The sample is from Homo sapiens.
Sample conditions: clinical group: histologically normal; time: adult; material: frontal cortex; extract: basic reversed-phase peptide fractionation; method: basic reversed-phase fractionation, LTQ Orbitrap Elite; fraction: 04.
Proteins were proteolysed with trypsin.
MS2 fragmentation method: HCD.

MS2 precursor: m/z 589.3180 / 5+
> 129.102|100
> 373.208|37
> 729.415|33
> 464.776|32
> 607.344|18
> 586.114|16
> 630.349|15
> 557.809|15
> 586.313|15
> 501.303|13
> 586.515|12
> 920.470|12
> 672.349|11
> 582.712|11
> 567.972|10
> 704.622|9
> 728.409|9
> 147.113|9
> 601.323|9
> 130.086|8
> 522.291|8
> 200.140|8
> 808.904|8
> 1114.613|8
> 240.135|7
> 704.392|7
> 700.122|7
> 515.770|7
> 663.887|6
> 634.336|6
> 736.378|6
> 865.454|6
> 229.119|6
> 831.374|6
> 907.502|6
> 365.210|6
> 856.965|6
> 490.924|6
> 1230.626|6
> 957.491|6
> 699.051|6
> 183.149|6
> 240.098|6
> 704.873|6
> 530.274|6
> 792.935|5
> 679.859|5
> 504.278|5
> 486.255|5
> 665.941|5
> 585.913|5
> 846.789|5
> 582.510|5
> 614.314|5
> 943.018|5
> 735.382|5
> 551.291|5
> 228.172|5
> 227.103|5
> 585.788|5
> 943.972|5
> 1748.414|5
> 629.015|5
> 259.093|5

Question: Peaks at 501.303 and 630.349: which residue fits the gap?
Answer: Here the gap is 129.046, a match for glutamate (E) with its residue mass of 129.043.

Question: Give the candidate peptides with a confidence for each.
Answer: KVEEKSEEVATKEELVADAKVEKPEK, probability 99%

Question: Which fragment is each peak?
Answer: 147.11 [y1] | 373.21 [y3] | 501.30 [y4] | 630.35 [y5] | 729.42 [y6] | 365.21 [y6++] | 464.78 [y8++] | 522.29 [y9++] | 1114.61 [y10] | 557.81 [y10++] | 607.34 [y11++] | 663.89 [y12++] | 728.41 [y13++] | 792.94 [y14++] | 907.50 [y16++] | 943.02 [y17++] | 629.02 [y17+++] | 228.17 [b2] | 486.26 [b4] | 1230.63 [b11] | 679.86 [b12++] | 808.90 [b14++] | 865.45 [b15++] | 672.35 [b18+++] | 129.10 [y1-H2O] | 130.09 [y1-NH3] | 735.38 [b13-H2O++] | 585.91 [precursor-NH3^5] | 200.14 [AK internal] | 227.10 [PE internal] | 229.12 [VE internal] | 259.09 [EE internal] | 586.11 [precursor-NH3^5 iso1] | 586.31 [precursor-NH3^5 iso2] | 586.52 [precursor-NH3^5 iso3]